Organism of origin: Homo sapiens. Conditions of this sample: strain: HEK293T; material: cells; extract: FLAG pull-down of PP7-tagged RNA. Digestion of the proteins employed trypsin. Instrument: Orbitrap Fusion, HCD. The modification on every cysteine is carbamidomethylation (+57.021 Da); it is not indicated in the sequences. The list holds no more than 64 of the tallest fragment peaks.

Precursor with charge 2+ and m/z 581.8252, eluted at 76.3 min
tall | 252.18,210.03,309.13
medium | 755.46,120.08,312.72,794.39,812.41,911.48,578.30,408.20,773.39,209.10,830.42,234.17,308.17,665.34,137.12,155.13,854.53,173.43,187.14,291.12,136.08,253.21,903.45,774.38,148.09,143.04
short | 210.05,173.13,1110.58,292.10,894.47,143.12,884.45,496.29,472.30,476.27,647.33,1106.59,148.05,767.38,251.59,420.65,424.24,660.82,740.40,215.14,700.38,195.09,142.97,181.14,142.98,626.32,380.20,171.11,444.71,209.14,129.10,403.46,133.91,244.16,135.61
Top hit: NGHVGISFVPK[+8.0142] (secure)
Chemical formula: C47[13C]6H83N13[15N]2O14
Precursor error: -2.4 ppm
Matched intensity: 49%
Protein: Filamin-A (FLNA, P21333)
Residues: 2004-2014
Measured neutral mass: 1161.636 Da
Explained peaks:
ion	m/z
y2	252.18
b3	309.13
y7	755.46
immonium F	120.08
b8-18	794.39
b8	812.41
b9	911.48
b6	578.30
b4	408.20
y2-18	234.17
b7	665.34
y1-18	137.12
y1	155.13
y8	854.53
b3-18	291.12
b3-17	292.10
internal-GI-28	143.12
y9^2	496.29
b7-18	647.33
internal-GH	195.09
internal-GI	171.11